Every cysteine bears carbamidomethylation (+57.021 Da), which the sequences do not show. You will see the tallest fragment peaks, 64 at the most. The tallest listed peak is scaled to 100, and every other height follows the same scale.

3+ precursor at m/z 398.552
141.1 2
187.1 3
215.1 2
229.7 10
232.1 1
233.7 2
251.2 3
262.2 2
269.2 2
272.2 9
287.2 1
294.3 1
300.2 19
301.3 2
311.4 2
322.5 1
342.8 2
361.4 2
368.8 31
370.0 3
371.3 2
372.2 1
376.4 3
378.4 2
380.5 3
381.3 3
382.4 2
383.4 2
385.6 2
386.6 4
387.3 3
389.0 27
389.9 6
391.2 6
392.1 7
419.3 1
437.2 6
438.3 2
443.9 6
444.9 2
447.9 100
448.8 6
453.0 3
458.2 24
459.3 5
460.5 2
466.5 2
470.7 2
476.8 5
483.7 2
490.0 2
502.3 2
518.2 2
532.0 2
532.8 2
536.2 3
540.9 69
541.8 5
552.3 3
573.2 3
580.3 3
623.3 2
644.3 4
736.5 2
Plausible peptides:
1. IWIHADPVSR | high, 99%
Molecular formula: C55H84N16O14 | Explained intensity: 64% | Order not shown by the fragments: P7-V8, S9-R10
Marked peaks:
141.1 2 unknown
187.1 3 unknown
215.1 2 unknown
229.7 10 y4^2
232.1 1 unknown
233.7 2 unknown
251.2 3 unknown
262.2 2 y2
269.2 2 unknown
272.2 9 a2
287.2 1 unknown
294.3 1 unknown
300.2 19 b2
301.3 2 unknown
311.4 2 unknown
322.5 1 unknown
342.8 2 unknown
361.4 2 unknown
368.8 31 b6^2
370.0 3 unknown
371.3 2 unknown
372.2 1 unknown
376.4 3 unknown
378.4 2 unknown
380.5 3 unknown
381.3 3 unknown
382.4 2 unknown
383.4 2 unknown
385.6 2 unknown
386.6 4 unknown
387.3 3 unknown
389.0 27 unknown
389.9 6 unknown
391.2 6 y7^2
392.1 7 unknown
419.3 1 unknown
437.2 6 unknown
438.3 2 unknown
443.9 6 unknown
444.9 2 unknown
447.9 100 y8^2
448.8 6 unknown
453.0 3 unknown
458.2 24 y4
459.3 5 y4+i
460.5 2 unknown
466.5 2 unknown
470.7 2 unknown
476.8 5 unknown
483.7 2 unknown
490.0 2 unknown
502.3 2 unknown
518.2 2 unknown
532.0 2 unknown
532.8 2 unknown
536.2 3 unknown
540.9 69 y9^2
541.8 5 unknown
552.3 3 unknown
573.2 3 y5
580.3 3 unknown
623.3 2 unknown
644.3 4 y6
736.5 2 b6

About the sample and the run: Source organism: Magallana gigas. Sample details: material: gill mitochondria; extract: phosphoprotein-enriched mitochondrial proteins. Peptides were generated by digestion with trypsin. MS/MS fragmentation: CID. Fragment m/z values are accurate only to about 0.5.